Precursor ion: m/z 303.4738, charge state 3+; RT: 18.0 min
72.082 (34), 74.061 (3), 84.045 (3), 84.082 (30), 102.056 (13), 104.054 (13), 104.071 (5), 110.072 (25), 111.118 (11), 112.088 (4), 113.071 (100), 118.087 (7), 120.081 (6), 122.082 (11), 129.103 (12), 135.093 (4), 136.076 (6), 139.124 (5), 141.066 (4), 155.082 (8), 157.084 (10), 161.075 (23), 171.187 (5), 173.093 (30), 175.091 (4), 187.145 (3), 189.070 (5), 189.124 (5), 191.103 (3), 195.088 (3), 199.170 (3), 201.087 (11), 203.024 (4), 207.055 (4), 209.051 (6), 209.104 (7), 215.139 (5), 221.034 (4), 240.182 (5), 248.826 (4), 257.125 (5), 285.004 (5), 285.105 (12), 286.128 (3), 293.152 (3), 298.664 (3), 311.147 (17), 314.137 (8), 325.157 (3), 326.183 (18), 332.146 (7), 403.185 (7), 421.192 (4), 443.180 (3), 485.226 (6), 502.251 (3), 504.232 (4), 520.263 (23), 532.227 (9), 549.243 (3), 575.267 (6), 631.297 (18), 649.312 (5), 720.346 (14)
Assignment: GMAEGHHAV (high)
Modifications: none | Formula: C37H57N13O12S | Theoretical neutral mass: 907.3970 Da | Mass error: +2.8 ppm | Share of listed intensity explained: 35% | From protein: KN motif and ankyrin repeat domain-containing protein 1 (KANK1, Q14678) | Location: 1045-1053 | Observed mass: 907.400 Da | Order not fixed by the main ion series: G1-M2, G5-H6
Matched peaks:
118.087	y1
189.124	y2
326.183	y3
520.263	y5
649.312	y6
325.157	y6^2
720.346	y7
189.070	b2
631.297	y6-H2O
161.075	a2
332.146	internal-GHH
403.185	internal-GHHA
72.082	imm. V
84.045	imm. E-H2O
102.056	imm. E
104.054	imm. M
110.072	imm. H

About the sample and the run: The origin of the sample is Homo sapiens. Conditions of this sample: extract: MHC class I immunoprecipitated peptides. These peptides were analyzed without prior protease digestion. Acquired on orbitrap.